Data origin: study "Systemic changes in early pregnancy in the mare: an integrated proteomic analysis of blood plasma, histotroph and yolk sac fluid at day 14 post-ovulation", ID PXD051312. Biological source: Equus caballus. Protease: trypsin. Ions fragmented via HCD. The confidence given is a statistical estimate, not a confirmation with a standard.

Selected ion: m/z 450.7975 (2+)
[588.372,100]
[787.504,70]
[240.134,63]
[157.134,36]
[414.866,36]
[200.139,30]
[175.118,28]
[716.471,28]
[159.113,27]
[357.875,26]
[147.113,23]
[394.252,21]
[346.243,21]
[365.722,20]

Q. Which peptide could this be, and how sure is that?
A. IAKLEKAK [99%]

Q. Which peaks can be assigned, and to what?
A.
y1	147.113
y3	346.243
y5	588.372
y6	716.471
y7	787.504
y7^2	394.252
y2-H2O	200.139
a2	157.134